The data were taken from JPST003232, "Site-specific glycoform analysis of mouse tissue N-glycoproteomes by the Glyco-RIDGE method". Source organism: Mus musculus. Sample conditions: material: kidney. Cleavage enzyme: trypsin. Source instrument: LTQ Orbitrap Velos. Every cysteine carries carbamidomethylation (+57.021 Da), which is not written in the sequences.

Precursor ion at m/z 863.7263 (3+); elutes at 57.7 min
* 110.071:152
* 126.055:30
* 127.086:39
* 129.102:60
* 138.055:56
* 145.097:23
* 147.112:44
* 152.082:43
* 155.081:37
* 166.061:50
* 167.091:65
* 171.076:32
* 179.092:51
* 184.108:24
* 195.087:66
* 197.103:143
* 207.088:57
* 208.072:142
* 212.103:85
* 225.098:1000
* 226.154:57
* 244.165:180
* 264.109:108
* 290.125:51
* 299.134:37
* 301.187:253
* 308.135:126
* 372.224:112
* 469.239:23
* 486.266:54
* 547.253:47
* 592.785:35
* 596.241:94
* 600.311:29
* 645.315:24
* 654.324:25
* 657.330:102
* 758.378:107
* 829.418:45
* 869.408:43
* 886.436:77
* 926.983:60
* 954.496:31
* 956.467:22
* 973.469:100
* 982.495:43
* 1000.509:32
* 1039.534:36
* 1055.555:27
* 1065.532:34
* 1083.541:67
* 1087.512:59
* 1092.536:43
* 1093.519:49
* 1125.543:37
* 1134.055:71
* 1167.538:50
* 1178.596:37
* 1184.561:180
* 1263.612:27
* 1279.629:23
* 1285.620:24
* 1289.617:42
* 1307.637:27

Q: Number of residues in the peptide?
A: 25 residues.

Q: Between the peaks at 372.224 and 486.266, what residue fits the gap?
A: Measured gap 114.042 versus residue mass 114.043: a match to asparagine (N).

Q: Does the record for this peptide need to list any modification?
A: Modified: yes (phosphorylation on T3).

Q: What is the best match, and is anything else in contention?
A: SHT[Phospho]SEDARLNITPNSGATGNNAGPK
Match confidence: fairly confident
Alternatives: SHTS[Phospho]EDARLNITPNSGATGNNAGPK [doubtful]

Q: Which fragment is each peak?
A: 110.071 = Imm-H, 127.086 = int(GP-28), 129.102 = y1-18, 147.112 = y1, 155.081 = int(GP), 184.108 = int(PN-28), 197.103 = a2, 207.088 = b2-18, 212.103 = int(PN), 225.098 = b2, 226.154 = y2-18, 244.165 = y2, 299.134 = int(PNS), 301.187 = y3, 308.135 = b3-98, 372.224 = y4, 469.239 = y5-17, 486.266 = y5, 547.253 = b10-98^2+, 592.785 = y13^2+, 596.241 = b10^2+, 600.311 = y6, 654.324 = b12-98^2+, 657.330 = y7, 758.378 = y8, 829.418 = y9, 869.408 = y10-17, 886.436 = y10, 926.983 = y19^2+, 973.469 = y11, 1087.512 = y12, 1092.536 = y22^2+, 1134.055 = y23-98^2+, 1167.538 = y13-17, 1184.561 = y13, 1285.620 = y14, 1307.637 = b12-98